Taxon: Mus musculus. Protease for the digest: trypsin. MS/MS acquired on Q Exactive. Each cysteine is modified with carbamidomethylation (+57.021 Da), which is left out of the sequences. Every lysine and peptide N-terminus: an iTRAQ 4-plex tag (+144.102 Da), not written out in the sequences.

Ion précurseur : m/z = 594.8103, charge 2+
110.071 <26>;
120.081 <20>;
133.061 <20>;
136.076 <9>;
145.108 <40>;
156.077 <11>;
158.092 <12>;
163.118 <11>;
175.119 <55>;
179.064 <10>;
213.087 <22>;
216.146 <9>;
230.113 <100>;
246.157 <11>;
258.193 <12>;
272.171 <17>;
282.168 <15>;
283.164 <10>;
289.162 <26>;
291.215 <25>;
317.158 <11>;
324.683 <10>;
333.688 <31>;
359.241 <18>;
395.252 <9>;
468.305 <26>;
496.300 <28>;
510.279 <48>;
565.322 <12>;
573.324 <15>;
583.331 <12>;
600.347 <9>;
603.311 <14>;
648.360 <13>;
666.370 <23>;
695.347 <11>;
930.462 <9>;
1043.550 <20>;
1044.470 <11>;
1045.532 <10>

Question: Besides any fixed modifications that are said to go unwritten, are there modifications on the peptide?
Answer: None to report.

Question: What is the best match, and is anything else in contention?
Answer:
1. TLHSTFQPN | near certain

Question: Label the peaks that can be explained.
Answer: imm. H = 110.071, imm. F = 120.081, y1 = 133.061, intact tag = 145.108, y2-NH3 = 213.087, y2 = 230.113, b1 = 246.157, b4-H2O(2+) = 283.164, b5-H2O(2+) = 333.688, b2 = 359.241, a3 = 468.305, b3 = 496.300, b4-H2O = 565.322, b4 = 583.331, b5-H2O = 666.370

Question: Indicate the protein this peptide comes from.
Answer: Myoferlin (Myof, Q69ZN7), residues 1733 to 1741.

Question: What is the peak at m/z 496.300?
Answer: m/z 496.300 corresponds to b3, i.e. the first 3 residues (TLH), charge 1+.

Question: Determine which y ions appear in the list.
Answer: y1 and y2.